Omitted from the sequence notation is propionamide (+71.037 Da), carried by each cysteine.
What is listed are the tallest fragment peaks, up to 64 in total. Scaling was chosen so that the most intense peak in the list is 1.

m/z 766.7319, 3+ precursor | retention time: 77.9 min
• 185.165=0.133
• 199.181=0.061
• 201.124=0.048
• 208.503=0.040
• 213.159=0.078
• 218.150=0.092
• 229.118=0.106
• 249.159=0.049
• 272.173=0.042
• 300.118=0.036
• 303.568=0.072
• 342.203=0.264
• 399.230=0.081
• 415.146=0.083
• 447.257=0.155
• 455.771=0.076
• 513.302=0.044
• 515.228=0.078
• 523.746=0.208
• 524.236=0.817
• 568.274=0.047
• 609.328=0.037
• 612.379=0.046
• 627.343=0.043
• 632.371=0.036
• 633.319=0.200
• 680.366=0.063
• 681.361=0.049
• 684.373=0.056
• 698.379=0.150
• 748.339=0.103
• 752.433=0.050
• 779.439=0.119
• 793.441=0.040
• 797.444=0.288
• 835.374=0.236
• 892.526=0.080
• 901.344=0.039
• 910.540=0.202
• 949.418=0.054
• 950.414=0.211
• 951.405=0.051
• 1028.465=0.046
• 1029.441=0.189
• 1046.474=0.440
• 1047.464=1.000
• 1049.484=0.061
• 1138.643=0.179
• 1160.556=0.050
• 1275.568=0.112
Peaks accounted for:
- y10, 1047.46
- y10(2+), 524.24
- b9, 797.44
- internal LLD, 342.20
- y8, 835.37
- y9, 950.41
- b10, 910.54
- y6, 633.32
- y10-H2O, 1029.44
- b12, 1138.64
- y4, 447.26
- b8, 698.38
- a2, 185.17
- b9-H2O, 779.44
- y12, 1275.57
- internal LD, 229.12
- y7, 748.34
- y2, 218.15
- internal PN[Deamidated]SD, 415.15
- b10-H2O, 892.53
- b2, 213.16
- y10-H2O(2+), 515.23
- b8-H2O, 680.37
- y11, 1160.56
- b8-NH3, 681.36
- y2-NH3, 201.12
- b7, 627.34
- b7-H2O, 609.33
- internal PN[Deamidated]S, 300.12
Candidate peptides:
#1 LVGQGATAVLLDLPN[Deamidated]SDGETQAK (prob. 80%)
Neutral mass: 2297.174 Da

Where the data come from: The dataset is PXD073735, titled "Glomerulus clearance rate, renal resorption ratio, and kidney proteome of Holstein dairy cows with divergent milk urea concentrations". In terms of species, the sample is from Bos taurus. Conditions of this sample: strain: German Holstein; material: kidney cortex and medulla; medium: total mixed ration, 15% crude protein. Protease: trypsin. The instrument used was Q Exactive HF.